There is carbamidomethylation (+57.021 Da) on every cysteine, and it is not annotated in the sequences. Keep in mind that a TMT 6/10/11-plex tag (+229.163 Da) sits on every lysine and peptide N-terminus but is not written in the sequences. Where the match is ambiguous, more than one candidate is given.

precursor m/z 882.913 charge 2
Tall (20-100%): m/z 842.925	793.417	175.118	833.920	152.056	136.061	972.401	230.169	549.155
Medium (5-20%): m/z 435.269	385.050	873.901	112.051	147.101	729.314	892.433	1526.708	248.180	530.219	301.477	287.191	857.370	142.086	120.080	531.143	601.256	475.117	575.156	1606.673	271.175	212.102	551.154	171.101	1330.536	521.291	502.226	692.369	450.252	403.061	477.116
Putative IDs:
1. GY[+79.9663]AQQDTQEFLR, probability 0.99
PTMs: phosphorylation on Y2
Bonds covered: 9 of 11
Labelled peaks: 120.080 is Imm-F, 175.118 is y1, 230.169 is cleaved tag, 271.175 is y2-NH3, 287.191 is b1, 435.269 is y3, 502.226 is a2, 530.219 is b2, 601.256 is b3, 692.369 is y5, 729.314 is b4, 793.417 is y6, 833.920 is parent-H3PO4²⁺, 857.370 is b5, 873.901 is parent-H2O²⁺, 972.401 is b6, 1330.536 is b9

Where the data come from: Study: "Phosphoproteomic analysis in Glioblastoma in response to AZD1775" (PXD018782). The analysed material came from Homo sapiens. Recorded for this sample: strain: patient-derived xenograft line GBM12; material: glioblastoma xenograft tumour tissue; health: glioblastoma; method: TMT5plex labelling. The protease used was trypsin. How were the ions fragmented? By HCD.